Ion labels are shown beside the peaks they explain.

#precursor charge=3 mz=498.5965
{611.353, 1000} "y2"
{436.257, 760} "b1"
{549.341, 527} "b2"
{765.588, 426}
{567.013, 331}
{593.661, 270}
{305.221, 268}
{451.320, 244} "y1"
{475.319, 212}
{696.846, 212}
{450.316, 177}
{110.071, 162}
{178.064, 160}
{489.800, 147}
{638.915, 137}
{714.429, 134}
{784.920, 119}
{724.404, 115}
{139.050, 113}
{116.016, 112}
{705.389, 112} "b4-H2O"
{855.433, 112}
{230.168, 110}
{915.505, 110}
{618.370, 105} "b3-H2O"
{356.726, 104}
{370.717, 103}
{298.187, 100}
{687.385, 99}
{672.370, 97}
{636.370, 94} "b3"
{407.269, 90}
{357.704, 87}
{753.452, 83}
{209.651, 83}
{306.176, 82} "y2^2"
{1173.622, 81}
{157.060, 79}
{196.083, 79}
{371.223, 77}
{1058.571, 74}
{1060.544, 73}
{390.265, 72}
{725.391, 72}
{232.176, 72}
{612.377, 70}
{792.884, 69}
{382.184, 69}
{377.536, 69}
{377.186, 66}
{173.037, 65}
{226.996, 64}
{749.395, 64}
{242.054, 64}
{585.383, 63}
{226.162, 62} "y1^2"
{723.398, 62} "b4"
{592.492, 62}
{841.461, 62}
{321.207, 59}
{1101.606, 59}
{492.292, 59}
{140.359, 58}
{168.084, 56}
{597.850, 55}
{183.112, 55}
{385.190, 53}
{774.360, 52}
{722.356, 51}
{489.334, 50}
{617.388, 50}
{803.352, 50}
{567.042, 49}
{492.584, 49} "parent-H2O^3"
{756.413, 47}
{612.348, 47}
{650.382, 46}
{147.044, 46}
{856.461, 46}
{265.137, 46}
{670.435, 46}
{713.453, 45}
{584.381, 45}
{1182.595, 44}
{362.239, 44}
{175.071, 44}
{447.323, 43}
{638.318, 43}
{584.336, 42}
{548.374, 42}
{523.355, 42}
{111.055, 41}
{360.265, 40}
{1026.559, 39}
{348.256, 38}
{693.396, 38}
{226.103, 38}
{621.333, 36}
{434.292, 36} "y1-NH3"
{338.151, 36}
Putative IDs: {"(+304.21)-MLSSC(+57.02)C(+57.02)K(+304.21)": "98%"}
PTMs: a TMTpro tag on the N-terminus, carbamidomethylation on C5, carbamidomethylation on C6 and a TMTpro tag on K7 | Cleavages seen: 6 of 6 | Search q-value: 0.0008 | Protein's organism: Homo sapiens

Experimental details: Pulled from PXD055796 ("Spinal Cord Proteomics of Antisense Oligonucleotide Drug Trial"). The sample comes from Homo sapiens. Recorded for this sample: run type: fraction series; material: spinal cord tissue; extract: high-pH reversed-phase peptide fraction; fraction: 28. Protease: trypsin. Fragmentation was carried out by HCD, with Orbitrap Astral as the instrument.